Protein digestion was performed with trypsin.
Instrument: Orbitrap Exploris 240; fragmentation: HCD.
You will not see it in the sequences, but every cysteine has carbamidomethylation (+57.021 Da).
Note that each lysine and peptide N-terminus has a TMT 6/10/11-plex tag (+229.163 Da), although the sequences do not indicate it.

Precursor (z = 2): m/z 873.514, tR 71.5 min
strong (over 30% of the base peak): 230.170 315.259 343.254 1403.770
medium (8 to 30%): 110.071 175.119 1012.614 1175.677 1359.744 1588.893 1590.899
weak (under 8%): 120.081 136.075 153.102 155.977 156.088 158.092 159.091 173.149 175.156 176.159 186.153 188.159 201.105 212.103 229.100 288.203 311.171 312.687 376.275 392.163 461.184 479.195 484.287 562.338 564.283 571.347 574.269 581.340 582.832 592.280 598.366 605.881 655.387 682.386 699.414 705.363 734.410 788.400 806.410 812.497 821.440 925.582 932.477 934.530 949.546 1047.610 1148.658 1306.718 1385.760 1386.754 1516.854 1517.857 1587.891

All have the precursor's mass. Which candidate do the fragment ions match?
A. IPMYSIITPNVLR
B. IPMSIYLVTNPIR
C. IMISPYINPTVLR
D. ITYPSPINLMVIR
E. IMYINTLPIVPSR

A, which is IPMYSIITPNVLR. Matched b and y ions per candidate: 18 for A, 11 for B, 9 for C, 5 for D and 5 for E.

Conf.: almost certain, 99%
Ion assignments: 136.075 (imm. Y); 158.092 (y1-17); 175.119 (y1); 201.105 (PM-28 internal); 212.103 (PN internal); 229.100 (PM internal); 230.170 (tag ion); 288.203 (y2); 311.171 (PNV internal); 315.259 (a1); 343.254 (b1); 392.163 (PMY internal); 479.195 (PMYS internal); 484.287 (y4-17); 571.347 (b3); 581.340 (y5-17); 592.280 (PMYSI internal); 598.366 (y5); 682.386 (y6-17); 699.414 (y6); 705.363 (PMYSII internal); 734.410 (b4); 812.497 (y7); 821.440 (b5); 925.582 (y8); 934.530 (b6); 1012.614 (y9); 1047.610 (b7); 1148.658 (b8); 1175.677 (y10); 1306.718 (y11); 1359.744 (b10); 1385.760 (y12-18); 1386.754 (y12-17); 1403.770 (y12)